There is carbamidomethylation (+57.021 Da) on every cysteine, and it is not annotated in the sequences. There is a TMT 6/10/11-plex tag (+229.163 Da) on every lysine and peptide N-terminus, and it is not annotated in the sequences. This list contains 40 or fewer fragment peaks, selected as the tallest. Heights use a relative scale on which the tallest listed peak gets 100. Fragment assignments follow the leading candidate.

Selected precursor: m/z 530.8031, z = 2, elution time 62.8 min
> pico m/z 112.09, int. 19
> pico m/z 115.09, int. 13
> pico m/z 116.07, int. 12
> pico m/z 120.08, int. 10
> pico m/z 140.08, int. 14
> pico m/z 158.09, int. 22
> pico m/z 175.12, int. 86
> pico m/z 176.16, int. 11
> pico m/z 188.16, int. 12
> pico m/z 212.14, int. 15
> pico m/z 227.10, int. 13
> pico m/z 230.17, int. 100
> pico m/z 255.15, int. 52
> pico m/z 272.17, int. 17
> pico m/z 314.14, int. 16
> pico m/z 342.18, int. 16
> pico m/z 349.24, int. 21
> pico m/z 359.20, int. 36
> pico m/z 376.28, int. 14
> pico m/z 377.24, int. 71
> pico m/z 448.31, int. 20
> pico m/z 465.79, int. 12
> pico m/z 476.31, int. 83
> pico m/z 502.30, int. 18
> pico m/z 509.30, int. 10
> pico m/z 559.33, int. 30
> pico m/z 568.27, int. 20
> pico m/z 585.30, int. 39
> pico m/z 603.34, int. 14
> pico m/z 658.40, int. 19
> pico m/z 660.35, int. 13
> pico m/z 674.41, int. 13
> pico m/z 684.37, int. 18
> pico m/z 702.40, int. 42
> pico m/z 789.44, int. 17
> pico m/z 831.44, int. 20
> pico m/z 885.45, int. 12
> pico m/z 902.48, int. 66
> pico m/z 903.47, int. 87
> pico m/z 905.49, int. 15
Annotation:
cleaved tag	230.17
y1	175.12
b2	476.31
b1	377.24
y2-NH3	255.15
b4	702.40
y5	585.30
y3	359.20
y1-NH3	158.09
a1	349.24
a2	448.31
y5-NH3	568.27
immonium R-NH3	112.09
y6	684.37
y2	272.17
b5	789.44
y3-NH3	342.18
int. PES	314.14
a4	674.41
int. PE	227.10
immonium F	120.08
Assignment: FVPESPR, 98%
Modified residues: only the fixed ones | Chemical formula: C46[13C]4H78N11[15N]O13 | Calculated mass: 1059.5916 Da | Mass error: +0.1 ppm | Explained intensity: 64% | Neutral mass: 1059.592 Da | Stretches of unproven order: P3-E4

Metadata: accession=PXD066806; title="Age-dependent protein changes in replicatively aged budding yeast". Sampled organism(s): Saccharomyces cerevisiae. The sample: strain: BY4743 (diploid); material: isolated nuclei. Protease: trypsin. Mass spectrometer: Q Exactive.